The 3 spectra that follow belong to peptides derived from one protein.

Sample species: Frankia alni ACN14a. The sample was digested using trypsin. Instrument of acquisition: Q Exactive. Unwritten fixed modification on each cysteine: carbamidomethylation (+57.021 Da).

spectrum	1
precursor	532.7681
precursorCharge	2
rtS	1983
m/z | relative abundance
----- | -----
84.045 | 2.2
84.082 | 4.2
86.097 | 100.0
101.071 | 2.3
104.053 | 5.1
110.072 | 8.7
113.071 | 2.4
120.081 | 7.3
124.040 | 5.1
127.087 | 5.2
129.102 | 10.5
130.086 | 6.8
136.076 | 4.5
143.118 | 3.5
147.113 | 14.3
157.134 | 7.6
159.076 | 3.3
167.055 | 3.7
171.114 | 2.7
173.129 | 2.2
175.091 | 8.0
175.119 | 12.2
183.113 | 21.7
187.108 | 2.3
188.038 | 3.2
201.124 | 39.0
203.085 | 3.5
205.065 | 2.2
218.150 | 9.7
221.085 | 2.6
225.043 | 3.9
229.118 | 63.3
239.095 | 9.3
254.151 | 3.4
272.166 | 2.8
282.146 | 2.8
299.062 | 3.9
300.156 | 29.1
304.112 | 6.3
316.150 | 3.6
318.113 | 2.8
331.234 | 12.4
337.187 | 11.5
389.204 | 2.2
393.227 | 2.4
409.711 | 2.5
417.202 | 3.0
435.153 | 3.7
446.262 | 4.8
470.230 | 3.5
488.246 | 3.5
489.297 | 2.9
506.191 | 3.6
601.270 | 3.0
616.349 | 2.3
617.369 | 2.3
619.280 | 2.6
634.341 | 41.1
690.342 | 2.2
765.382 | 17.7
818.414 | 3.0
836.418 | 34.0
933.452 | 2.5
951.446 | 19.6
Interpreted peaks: 147.113 is y1 +K; 218.150 is y2 +A; 331.234 is y3 +L; 446.262 is y4 +D; 634.341 is y6 +TS; 765.382 is y7 +M; 836.418 is y8 +A; 951.446 is y9 +D; 229.118 is b2 +LD; 300.156 is b3 +A; 619.280 is b6 +MTS; 129.102 is y1-H2O; 130.086 is y1-NH3; 818.414 is y8-H2O; 409.711 is y8-H2O++; 282.146 is b3-H2O; 601.270 is b6-H2O; 201.124 is a2; 175.091 is int AM-CO; 203.085 is int AM; 304.112 is int TSD; 316.150 is int SDL; 318.113 is int DAM; 417.202 is int TSDL; 435.153 is int MTSD; 84.082 is Imm-K-NH3; 86.097 is Imm-L/I; 104.053 is Imm-M
Best hit: LDAMTSDLAK (prob. 99%)

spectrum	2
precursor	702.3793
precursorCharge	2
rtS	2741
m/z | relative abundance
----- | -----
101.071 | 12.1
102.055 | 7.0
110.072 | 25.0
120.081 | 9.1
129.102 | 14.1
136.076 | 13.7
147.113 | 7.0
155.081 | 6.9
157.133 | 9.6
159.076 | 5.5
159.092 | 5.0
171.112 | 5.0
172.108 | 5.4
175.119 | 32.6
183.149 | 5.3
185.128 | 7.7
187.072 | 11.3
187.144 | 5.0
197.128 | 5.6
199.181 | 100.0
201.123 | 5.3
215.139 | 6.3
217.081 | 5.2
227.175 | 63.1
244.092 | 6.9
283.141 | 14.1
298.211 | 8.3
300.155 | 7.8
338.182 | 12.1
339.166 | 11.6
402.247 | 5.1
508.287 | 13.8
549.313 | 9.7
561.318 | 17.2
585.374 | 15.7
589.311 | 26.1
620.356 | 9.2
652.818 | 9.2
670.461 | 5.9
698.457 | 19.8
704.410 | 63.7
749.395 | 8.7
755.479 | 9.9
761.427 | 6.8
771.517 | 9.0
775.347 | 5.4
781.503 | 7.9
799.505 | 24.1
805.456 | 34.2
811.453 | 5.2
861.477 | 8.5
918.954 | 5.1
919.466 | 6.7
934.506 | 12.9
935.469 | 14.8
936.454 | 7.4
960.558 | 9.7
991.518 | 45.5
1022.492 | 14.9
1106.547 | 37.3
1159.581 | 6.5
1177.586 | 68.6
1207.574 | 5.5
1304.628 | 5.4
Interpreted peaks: 175.119 is y1 +R; 338.182 is y2 +Y; 508.287 is y4 +GI; 704.410 is y6 +PV; 805.456 is y7 +T; 934.506 is y8 +E; 991.518 is y9 +G; 1106.547 is y10 +D; 1177.586 is y11 +A; 227.175 is b2 +LL; 298.211 is b3 +A; 1159.581 is y11-H2O; 199.181 is a2; 157.133 is int LA-CO; 159.076 is int AD-CO; 171.112 is int GI; 185.128 is int LA; 187.072 is int AD; 197.128 is int PV; 244.092 is int ADG; 300.155 is int LAD; 102.055 is Imm-E; 136.076 is Imm-Y
Best hit: LLADGETPVGIYR (prob. 99%)

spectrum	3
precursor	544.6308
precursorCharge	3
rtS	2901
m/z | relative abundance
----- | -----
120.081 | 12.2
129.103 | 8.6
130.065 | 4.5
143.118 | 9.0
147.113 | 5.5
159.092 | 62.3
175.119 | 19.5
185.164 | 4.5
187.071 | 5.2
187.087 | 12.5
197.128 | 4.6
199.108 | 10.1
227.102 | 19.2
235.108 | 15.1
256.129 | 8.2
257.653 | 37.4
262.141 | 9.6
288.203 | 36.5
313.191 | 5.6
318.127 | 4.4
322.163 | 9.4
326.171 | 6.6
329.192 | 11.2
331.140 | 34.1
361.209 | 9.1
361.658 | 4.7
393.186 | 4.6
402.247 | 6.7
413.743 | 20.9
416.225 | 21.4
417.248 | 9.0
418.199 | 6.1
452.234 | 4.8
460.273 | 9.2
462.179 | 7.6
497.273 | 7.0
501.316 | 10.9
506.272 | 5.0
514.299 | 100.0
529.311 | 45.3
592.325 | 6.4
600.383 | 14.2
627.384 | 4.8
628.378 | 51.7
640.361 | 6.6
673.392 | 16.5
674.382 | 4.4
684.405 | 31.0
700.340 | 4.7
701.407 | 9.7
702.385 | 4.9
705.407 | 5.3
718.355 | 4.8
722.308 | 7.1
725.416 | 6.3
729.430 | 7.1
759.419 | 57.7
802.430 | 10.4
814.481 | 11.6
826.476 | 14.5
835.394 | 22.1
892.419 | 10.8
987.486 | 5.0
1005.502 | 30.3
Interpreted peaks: 175.119 is y1 +R; 288.203 is y2 +L; 417.248 is y3 +E; 514.299 is y4 +P; 257.653 is y4++; 627.384 is y5 +L; 684.405 is y6 +G; 506.272 is b5; 835.394 is b8 +VDD; 418.199 is b8++; 1005.502 is b10 +LG; 497.273 is y4-NH3; 987.486 is b10-H2O; 393.186 is int PSHA
Best hit: LPSHAVDDLGLPELR (prob. 99%)

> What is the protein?
Anthranilate synthase component 1 (trpE, Q0RFX6).

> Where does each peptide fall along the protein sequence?
LLADGETPVGIYR (29-41), LPSHAVDDLGLPELR (139-153), LDAMTSDLAK (207-216).

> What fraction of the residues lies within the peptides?
Coverage 7% (38/512 residues).